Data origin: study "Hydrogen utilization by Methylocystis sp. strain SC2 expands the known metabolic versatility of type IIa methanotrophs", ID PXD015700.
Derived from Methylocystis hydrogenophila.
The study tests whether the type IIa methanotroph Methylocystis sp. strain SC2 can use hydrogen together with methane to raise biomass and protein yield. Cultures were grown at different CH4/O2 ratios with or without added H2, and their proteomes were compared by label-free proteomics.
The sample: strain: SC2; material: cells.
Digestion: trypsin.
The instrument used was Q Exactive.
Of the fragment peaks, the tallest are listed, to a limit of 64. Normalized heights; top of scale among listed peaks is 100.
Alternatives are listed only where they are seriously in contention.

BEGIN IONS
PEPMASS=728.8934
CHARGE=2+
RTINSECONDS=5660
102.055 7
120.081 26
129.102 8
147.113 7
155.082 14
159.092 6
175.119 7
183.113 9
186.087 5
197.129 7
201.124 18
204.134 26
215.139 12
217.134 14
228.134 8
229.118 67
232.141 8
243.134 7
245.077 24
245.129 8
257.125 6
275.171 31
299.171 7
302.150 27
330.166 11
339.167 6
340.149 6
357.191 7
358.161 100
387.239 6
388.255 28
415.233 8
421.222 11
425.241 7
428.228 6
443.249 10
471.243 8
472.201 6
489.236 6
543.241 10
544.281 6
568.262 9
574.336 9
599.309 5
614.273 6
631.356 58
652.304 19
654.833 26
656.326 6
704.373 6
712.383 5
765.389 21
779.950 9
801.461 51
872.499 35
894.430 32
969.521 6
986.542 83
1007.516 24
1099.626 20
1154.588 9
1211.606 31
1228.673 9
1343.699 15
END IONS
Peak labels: 147.113 (y_1), 204.134 (y_2), 275.171 (y_3), 388.255 (y_4), 574.336 (y_5), 631.356 (y_6), 801.461 (y_8), 872.499 (y_9), 986.542 (y_10), 1099.626 (y_11), 1228.673 (y_12), 1343.699 (y_13), 229.118 (b_2), 358.161 (b_3), 471.243 (b_4), 656.326 (b_6), 129.102 (y_1-H2O), 969.521 (y_10-NH3), 340.149 (b_3-H2O), 568.262 (b_5-NH3), 201.124 (a_2), 330.166 (a_3), 443.249 (a_4), 186.087 (int NA), 215.139 (int EI-CO), 228.134 (int IN), 243.134 (int EI), 245.077 (int DE), 257.125 (int NAA), 299.171 (int INA), 357.191 (int GWL), 428.228 (int GWLA), 472.201 (int DEIN), 102.055 (imm E), 159.092 (imm W)
Putative peptide: IDEINAAVGWLAGK [99%]
Mods: none
Formula: C66H105N17O20
Theoretical neutral mass: 1455.7722 Da
Bonds covered: 12 of 13
Neutral mass: 1455.772 Da
Residues whose order the peaks leave open: A7-V8
Likely interfering peptide: FPGFLELYQEGR, charge 2, m/z 728.37; its peaks: 175.119 (y_1), 232.141 (y_2), 245.129 (b_2), 302.150 (b_3), 652.304 (y_5), 765.389 (y_6), 894.430 (y_7), 1007.516 (y_8), 1154.588 (y_9), 1211.606 (y_10)